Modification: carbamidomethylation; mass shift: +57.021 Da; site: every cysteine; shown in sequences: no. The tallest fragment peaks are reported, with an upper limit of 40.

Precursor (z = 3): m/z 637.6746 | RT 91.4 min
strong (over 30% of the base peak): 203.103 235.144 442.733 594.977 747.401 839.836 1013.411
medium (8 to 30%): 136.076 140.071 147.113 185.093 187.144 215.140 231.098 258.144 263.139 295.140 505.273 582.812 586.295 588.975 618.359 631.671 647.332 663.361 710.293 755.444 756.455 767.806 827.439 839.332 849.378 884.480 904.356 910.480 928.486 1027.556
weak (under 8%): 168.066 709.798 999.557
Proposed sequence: SLRNDIGATVHELSRDK - 99%
Mods: none; Precursor mass error: +2.6 ppm; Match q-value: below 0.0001
Fragment annotation:
147.113 → y1
442.733 → y7 2+
505.273 → y4
582.812 → b11 2+
586.295 → b5
618.359 → y5
631.671 → prec-H2O 3+
647.332 → b12 2+
663.361 → y12 2+
747.401 → y6
827.439 → b8
910.480 → b9-H2O
928.486 → b9
999.557 → a10
1027.556 → b10

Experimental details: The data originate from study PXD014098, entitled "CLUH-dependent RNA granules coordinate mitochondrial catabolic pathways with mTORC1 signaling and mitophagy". Sample species: Mus musculus. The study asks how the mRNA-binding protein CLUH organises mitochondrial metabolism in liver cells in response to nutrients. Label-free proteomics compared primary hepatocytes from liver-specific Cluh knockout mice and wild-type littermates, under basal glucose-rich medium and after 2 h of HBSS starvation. Conditions of this sample: material: primary hepatocytes; genotype: liver-specific Cluh knockout. Protein cleavage by trypsin. Fragmentation by HCD; spectra measured on Q Exactive.